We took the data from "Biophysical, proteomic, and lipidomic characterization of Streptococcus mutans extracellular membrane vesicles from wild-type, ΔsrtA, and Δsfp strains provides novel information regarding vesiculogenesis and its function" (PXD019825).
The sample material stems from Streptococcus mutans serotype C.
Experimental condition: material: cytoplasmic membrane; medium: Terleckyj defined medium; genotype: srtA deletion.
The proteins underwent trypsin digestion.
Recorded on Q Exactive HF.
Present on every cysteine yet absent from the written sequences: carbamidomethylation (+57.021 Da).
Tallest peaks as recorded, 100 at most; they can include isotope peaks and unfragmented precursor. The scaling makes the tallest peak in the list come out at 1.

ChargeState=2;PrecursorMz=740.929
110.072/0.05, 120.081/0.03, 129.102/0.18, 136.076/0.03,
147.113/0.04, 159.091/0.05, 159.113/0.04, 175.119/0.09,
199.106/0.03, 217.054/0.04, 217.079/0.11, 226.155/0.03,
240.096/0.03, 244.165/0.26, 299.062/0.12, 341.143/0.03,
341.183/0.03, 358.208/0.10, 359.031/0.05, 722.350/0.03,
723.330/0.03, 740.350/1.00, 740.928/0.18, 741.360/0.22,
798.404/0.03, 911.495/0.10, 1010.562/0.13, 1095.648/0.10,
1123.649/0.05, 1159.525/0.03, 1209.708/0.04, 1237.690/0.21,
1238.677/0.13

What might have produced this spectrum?
DREGIVQLVINPK [secure]

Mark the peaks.
129.102: y_1-H2O | 147.113: y_1 | 226.155: y_2-H2O | 244.165: y_2 | 341.183: y_3-NH3 | 358.208: y_3 | 740.928: precursor^2 | 798.404: b_7 | 911.495: b_8 | 1010.562: b_9 | 1095.648: a_10 | 1123.649: b_10 | 1209.708: y_11 | 1237.690: b_11

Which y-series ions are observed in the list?
y1, y2, y3 and y11.